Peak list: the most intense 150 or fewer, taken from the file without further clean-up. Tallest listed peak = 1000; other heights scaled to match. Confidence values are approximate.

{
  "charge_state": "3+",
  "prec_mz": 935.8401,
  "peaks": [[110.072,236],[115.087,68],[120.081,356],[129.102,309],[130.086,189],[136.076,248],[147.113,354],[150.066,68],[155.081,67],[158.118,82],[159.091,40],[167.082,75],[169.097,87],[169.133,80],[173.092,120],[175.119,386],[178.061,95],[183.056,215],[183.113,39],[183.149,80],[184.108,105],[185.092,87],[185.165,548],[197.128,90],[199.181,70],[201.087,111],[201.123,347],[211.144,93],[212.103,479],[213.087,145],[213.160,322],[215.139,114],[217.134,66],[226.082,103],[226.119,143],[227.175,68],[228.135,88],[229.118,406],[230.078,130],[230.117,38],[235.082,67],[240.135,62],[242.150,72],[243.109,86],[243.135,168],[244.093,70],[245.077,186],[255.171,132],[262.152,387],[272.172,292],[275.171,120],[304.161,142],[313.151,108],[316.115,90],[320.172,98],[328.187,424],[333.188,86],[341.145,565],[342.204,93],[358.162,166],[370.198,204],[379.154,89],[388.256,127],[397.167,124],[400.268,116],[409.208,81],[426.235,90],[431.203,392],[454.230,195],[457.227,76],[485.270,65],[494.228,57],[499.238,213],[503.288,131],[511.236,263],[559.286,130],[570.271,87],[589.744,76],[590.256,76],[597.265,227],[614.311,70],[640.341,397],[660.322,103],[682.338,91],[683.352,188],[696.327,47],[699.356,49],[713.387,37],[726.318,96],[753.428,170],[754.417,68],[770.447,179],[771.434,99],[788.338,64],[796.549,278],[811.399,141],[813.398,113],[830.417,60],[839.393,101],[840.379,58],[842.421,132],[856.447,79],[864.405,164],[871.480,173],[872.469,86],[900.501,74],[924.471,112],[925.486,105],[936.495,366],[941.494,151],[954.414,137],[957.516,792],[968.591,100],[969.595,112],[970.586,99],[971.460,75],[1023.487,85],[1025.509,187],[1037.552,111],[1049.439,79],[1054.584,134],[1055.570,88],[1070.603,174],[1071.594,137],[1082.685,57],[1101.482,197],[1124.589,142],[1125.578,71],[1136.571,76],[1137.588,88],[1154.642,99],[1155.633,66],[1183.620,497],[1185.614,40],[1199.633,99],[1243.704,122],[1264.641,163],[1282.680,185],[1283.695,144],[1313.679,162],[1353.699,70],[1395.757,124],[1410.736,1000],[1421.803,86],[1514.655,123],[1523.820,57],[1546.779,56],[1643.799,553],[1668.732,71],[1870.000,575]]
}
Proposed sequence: VLDLEENKLEVLPNEIGFLHDLQK
Est. probability: 99%
Modified residues: none
Theoretical neutral mass: 2804.4960 Da
Precursor mass error: +0.9 ppm
Bonds covered: 19 of 23
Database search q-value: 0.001
Order taken from the database: V1-L2, L4-E6, H20-D21
Explained peaks: 110.07 -> imm H, 120.08 -> imm F, 129.10 -> y1-H2O+, 130.09 -> y1-NH3+, 147.11 -> y1+, 185.17 -> a2+, 213.16 -> b2+, 275.17 -> y2+, 328.19 -> b3+, 341.15 -> int. PNE, 342.20 -> int. LDL, 358.16 -> int. DLE, 388.26 -> y3+, 454.23 -> int. LPNE, 485.27 -> y4-H2O+, 640.34 -> y5+, 699.36 -> b6+, 753.43 -> y6+, 813.40 -> b7+, 900.50 -> y7+, 924.47 -> b8-NH3+, 941.49 -> b8+, 957.52 -> y8+, 1037.55 -> b9-NH3+, 1054.58 -> b9+, 1070.60 -> y9+, 1155.63 -> a10+, 1183.62 -> b10+, 1199.63 -> y10+, 1282.68 -> b11+, 1313.68 -> y11+, 1410.74 -> y12+, 1523.82 -> y13+

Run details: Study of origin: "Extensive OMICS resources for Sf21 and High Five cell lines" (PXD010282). Species listed for the study: Spodoptera frugiperda and Trichoplusia ni. Proteins were cut into peptides with trypsin. The software merged each recognised isotope cluster into one peak at charge 1.